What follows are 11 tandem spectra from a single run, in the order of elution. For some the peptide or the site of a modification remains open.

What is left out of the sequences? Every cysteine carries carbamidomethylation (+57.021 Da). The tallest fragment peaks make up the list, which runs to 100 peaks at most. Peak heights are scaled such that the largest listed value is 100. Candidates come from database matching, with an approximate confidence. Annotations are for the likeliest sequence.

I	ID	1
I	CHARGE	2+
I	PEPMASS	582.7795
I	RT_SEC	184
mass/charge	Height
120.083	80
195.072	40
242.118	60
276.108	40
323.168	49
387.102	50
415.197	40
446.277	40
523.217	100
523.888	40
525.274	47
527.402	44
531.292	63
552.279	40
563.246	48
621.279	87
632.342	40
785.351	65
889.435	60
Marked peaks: no assignments
Ranked matches: no reliable match
Neutral mass: 1163.544 Da

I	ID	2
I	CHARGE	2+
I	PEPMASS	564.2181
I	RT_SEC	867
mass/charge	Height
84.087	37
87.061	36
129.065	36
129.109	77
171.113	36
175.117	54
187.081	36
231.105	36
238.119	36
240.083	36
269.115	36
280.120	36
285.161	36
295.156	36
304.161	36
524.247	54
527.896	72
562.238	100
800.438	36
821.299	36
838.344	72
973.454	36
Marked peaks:
562.238,y4
838.344,y6
175.117,y1
304.161,y2
Ranked matches: {"ECFEEEER": "65%"}
Neutral mass: 1126.422 Da

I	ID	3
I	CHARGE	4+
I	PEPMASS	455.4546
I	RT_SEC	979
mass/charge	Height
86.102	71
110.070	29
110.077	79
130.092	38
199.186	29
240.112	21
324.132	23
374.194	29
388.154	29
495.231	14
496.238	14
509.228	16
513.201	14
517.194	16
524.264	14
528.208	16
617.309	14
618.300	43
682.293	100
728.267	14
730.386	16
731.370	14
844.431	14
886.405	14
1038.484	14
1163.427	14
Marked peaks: no assignments
Ranked matches: unassigned
Neutral mass: 1817.789 Da

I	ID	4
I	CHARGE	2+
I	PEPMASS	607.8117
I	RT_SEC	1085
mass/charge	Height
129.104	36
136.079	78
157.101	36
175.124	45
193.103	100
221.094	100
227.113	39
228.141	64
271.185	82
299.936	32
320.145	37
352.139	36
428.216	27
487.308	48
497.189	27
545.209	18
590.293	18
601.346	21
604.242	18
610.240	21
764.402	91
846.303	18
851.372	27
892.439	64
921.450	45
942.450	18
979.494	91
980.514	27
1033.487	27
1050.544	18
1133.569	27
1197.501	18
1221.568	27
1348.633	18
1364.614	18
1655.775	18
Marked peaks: no assignments
Ranked matches: unassigned
Neutral mass: 1213.609 Da

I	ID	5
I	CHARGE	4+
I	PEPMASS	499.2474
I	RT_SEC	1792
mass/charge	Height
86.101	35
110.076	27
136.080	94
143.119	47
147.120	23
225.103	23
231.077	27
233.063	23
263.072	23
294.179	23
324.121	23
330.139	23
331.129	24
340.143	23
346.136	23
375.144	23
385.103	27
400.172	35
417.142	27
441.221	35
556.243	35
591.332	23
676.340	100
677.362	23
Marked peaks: no assignments
Ranked matches: not identified
Neutral mass: 1992.960 Da

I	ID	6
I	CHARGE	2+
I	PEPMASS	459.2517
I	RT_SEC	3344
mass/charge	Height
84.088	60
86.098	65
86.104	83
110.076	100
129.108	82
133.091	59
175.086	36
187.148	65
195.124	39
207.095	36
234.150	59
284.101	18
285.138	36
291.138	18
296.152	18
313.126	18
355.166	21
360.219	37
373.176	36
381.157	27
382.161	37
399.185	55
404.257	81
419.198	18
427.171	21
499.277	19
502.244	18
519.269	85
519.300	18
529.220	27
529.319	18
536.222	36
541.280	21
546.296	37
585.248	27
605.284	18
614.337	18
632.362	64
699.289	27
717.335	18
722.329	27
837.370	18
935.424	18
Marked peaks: no assignments
Ranked matches: no confident match
Neutral mass: 916.489 Da

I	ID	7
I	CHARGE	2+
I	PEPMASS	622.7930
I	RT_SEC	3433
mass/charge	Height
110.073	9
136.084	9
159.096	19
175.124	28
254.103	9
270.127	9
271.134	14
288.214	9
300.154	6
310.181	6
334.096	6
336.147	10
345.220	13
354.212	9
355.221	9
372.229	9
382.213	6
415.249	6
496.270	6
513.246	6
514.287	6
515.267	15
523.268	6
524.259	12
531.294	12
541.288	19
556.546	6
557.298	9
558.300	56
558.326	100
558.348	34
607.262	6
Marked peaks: no assignments
Ranked matches: no reliable match
Neutral mass: 1243.571 Da

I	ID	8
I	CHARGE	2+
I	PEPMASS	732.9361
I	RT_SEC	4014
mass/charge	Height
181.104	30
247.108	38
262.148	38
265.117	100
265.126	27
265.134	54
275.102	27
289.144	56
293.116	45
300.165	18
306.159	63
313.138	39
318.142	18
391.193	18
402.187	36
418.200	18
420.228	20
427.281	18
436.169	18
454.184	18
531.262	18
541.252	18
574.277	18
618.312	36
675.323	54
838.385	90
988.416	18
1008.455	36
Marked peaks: no assignments
Ranked matches: unknown
Neutral mass: 1463.858 Da

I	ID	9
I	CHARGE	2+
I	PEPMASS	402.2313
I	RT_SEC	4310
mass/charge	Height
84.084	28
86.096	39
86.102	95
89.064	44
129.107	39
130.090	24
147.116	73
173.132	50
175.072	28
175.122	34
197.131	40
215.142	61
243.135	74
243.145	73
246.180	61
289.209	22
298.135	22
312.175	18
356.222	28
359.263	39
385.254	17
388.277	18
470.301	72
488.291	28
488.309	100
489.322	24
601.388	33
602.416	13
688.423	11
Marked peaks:
488.309,y4
470.301,y4-H2O
246.180,y2
359.263,y3
86.096,imm. L/I
601.388,y5
175.072,a2
298.135,b3-H2O
688.423,y6
Ranked matches: {"DSLELVK": "95%"}
Molecular formula: C35H62N8O13
Organism: Helicobacter pylori
Neutral mass: 802.448 Da

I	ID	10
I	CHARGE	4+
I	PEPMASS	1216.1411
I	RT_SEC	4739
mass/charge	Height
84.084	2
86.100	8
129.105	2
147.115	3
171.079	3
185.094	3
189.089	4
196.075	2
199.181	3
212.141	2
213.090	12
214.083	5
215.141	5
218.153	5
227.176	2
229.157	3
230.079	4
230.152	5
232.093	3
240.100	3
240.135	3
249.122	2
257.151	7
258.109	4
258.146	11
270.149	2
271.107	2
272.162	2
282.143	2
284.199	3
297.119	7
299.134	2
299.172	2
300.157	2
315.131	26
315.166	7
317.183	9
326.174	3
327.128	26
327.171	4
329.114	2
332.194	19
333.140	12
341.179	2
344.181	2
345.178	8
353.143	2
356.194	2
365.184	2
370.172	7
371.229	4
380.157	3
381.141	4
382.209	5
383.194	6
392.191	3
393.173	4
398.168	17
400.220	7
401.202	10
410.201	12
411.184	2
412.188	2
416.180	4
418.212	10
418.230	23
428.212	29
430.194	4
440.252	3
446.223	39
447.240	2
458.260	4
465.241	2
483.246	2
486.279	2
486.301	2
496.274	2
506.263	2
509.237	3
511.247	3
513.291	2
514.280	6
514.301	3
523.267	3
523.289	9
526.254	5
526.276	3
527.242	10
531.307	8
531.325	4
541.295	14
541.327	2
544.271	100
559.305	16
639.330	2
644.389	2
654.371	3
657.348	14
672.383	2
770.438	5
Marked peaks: no assignments
Ranked matches: no reliable match
Neutral mass: 4860.535 Da

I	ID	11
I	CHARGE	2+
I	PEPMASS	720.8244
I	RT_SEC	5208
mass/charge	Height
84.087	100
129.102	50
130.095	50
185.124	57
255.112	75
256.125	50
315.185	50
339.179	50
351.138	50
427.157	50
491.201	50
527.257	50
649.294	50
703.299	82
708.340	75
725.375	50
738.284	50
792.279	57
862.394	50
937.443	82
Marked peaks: no assignments
Ranked matches: not identified
Neutral mass: 1439.634 Da

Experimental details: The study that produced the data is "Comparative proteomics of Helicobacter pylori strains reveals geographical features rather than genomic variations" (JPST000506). Sample details: organism: Helicobacter pylori. The peptides come from proteins digested with trypsin.